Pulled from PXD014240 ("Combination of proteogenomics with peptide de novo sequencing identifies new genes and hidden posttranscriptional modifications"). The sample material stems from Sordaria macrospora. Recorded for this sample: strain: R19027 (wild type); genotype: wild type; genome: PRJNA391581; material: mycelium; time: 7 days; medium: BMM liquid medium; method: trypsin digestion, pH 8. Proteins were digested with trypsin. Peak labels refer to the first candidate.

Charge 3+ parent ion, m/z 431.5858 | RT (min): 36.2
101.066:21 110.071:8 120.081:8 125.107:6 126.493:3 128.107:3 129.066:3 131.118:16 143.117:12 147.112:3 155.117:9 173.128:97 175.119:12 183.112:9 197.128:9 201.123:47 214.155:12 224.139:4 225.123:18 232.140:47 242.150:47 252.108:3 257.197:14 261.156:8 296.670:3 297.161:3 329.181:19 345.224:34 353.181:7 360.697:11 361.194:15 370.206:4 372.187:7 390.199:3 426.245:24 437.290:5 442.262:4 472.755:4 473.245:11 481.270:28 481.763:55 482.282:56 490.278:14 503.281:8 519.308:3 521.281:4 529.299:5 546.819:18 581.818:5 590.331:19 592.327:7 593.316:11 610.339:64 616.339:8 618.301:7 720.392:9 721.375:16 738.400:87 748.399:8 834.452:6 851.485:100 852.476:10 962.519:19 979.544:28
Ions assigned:
  851.485 y7
  173.128 a2
  738.400 y6
  610.339 y5
  482.282 y4
  481.763 y8-NH3^2
  232.140 y2
  201.123 b2
  242.150 LQ internal
  345.224 y3
  979.544 y8
  426.245 y7^2
  590.331 y10^2
  962.519 y8-NH3
  329.181 SLQ internal
  546.819 y9^2
  721.375 y6-NH3
  361.194 y6-NH3^2
  490.278 y8^2
  175.119 y1
  214.155 LQ-CO internal
  593.316 y5-NH3
  183.112 b2-H2O
  110.071 imm H
  834.452 y7-NH3
  581.818 y10-NH3^2
  442.262 b4
  370.206 QLQ internal
  297.161 y5-NH3^2
Best candidate: LSLQLQQHIGR (99%)
Elemental formula: C56H97N19O16
Calculated mass: 1291.7361 Da
Precursor mass error: -0.4 ppm
Share of listed intensity explained: 75%
Bonds covered: 10 of 10
Protein: Uncharacterized protein (SMACR_01469, A0A8S8ZTA1)
Position in protein: 311-321
Protein's organism: Sordaria macrospora
Residues the ladder does not order: none